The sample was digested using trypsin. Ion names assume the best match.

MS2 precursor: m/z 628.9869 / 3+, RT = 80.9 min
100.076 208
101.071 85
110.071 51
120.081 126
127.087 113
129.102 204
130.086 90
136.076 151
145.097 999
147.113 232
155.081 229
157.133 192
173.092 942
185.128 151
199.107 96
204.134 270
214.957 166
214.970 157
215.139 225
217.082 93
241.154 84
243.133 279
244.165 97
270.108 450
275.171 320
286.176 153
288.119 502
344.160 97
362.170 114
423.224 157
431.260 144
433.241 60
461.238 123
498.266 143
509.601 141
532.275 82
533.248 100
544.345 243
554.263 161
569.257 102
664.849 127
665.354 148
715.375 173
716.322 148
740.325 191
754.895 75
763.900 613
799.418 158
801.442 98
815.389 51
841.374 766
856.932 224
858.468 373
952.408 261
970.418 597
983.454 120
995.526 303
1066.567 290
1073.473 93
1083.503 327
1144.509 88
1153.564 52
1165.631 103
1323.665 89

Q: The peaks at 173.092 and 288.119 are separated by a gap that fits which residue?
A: The difference is 115.027, which corresponds to aspartate (D), residue mass 115.027.

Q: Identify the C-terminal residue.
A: Lysine (K)

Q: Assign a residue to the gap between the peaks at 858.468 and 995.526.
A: Gap of 137.058 observed, consistent with residue mass 137.059 for histidine (H).

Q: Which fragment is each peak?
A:
y1 +K 147.113
y2 +G 204.134
y3 +A 275.171
y5 +GV 431.260
y6 +I 544.345
y9 +AAD 801.442
y10 +G 858.468
y11 +H 995.526
y11^2 498.266
y12 +A 1066.567
y13 +V 1165.631
y14^2 +Y 664.849
y15^2 +T 715.375
y16^2 +P 763.900
y17^2 +A 799.418
y18^2 +D 856.932
b2 +AT 173.092
b3 +D 288.119
y1-H2O 129.102
y1-NH3 130.086
y16-H2O^2 754.895
b2-H2O 155.081
b3-H2O 270.108
a2 145.097
int PT 199.107
int TD 217.082
int PTY-H2O 344.160
int PTY 362.170
int PTYV 461.238
int PTYVA 532.275
imm. H 110.071
imm. Y 136.076
y14^2+i 665.354

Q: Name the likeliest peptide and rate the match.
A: ATDAPTYVAHGAADIGVAGK (prob. 99%)